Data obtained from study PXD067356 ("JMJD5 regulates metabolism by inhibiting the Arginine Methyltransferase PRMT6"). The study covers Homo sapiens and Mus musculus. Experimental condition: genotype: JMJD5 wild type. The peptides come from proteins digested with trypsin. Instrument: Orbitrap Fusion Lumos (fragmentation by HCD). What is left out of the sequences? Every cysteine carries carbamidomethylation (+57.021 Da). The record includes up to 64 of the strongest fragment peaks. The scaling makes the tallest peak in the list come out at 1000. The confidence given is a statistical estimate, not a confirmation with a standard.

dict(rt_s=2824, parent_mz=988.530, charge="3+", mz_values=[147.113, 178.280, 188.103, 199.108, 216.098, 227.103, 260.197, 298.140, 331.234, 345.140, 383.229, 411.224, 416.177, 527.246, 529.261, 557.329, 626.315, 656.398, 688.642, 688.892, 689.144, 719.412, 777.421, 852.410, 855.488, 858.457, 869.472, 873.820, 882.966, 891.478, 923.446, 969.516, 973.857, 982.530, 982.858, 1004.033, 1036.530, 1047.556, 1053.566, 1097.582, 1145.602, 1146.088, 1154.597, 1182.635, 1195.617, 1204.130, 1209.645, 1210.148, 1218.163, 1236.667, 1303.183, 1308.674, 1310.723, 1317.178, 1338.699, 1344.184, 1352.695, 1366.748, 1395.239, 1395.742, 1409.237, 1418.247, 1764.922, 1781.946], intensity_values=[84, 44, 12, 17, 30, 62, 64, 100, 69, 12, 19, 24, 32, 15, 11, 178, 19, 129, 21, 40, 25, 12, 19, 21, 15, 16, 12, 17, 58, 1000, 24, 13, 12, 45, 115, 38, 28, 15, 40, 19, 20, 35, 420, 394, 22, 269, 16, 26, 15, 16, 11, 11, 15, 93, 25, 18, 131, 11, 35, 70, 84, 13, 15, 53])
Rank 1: NTEAIGNEVTRLVRLDPGAVSDVPEAIK - 90%
Modifications: none; Calculated monoisotopic mass: 2962.5724 Da; Share of listed intensity explained: 88%; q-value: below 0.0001; Observed mass: 2962.568 Da; Order not fixed by the main ion series: N1-T2, G6-R14, L15-D16, P17-A19, S21-D22, P24-E25
Assignments:
147.113: y1
188.103: a2
199.108: PE-CO internal
216.098: b2
227.103: PE internal
260.197: y2
298.140: PEA internal
331.234: y3
345.140: b3
411.224: PEAI internal
416.177: b4
527.246: PGAVSD internal
529.261: b5
557.329: y5
656.398: y6
777.421: b14^2+
858.457: y8
873.820: y25^3+
882.966: b16-NH3^2+
891.478: b16^2+
982.530: precursor-H2O^3+
982.858: precursor-NH3^3+
1004.033: b19^2+
1053.566: b20^2+
1145.602: b22-H2O^2+
1146.088: b22-NH3^2+
1154.597: b22^2+
1182.635: y12
1195.617: b23-NH3^2+
1204.130: b23^2+
1209.645: y23-NH3^2+
1210.148: y23-NH3^2+ isotope
1218.163: y23^2+
1308.674: b25-NH3^2+
1317.178: b25^2+
1344.184: b26-NH3^2+
1352.695: b26^2+
1409.237: b27^2+
1764.922: b16-NH3
1781.946: b16